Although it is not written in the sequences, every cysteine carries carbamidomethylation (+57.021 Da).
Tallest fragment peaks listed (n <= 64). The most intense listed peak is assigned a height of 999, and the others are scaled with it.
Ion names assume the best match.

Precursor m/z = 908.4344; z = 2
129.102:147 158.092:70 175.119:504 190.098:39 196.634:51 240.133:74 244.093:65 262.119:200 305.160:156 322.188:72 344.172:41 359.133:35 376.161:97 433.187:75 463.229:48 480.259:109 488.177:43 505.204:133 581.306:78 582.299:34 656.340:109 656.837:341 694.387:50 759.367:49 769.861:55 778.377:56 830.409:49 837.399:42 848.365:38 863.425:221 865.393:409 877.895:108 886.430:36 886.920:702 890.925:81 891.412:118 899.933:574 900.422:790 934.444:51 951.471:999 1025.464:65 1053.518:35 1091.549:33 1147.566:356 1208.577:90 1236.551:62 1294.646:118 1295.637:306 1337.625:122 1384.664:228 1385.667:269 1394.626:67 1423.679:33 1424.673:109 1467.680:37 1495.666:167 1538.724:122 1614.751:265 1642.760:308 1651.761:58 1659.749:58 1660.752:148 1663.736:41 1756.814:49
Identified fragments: y1 +R = 175.12, y2 +F = 322.19, y4 +GT = 480.26, y5 +T = 581.31, y6 +L = 694.39, y8 +PC = 951.47, y11++ +FGR = 656.34, b2 +FN = 262.12, b3 +N = 376.16, b4 +E = 505.20, b7 +FGR = 865.39, y1-NH3 = 158.09, y2-NH3 = 305.16, y4-NH3 = 463.23, y7-NH3 = 837.40, y8-NH3 = 934.44, y10-NH3 = 1147.57, y11-NH3 = 1294.65, y12-NH3 = 1423.68, y14-NH3 = 1651.76, b3-NH3 = 359.13, b4-NH3 = 488.18, b7-NH3 = 848.37, internal NE = 244.09
Putative peptide: FNNEFGRPCLTGTFR
Match probability: 99%
Mods: only the fixed ones | Molecular formula: C80H118N24O23S | Mass error: +1.1 ppm | Matched intensity: 38% | Bond coverage: 9 of 14 | Protein match: Phosphoribosylformylglycinamidine synthase (SMACR_03769, A0A8S8ZIR4) | Protein positions: 383-397 | Species: Sordaria macrospora | Precursor neutral mass: 1814.854 Da | Residues whose order the peaks leave open: F1-N2, F5-R7, P8-C9, G12-T13

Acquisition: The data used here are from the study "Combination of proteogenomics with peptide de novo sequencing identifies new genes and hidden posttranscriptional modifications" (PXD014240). The sample under study is from Sordaria macrospora. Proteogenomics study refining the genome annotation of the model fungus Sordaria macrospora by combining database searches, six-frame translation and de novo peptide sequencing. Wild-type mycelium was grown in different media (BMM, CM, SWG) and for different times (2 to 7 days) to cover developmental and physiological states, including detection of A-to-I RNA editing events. Conditions of this sample: strain: R19027 (wild type); genotype: wild type; genome: PRJNA391581; material: mycelium; time: 7 days; medium: BMM liquid medium; method: trypsin digestion, pH 8. Enzyme: trypsin.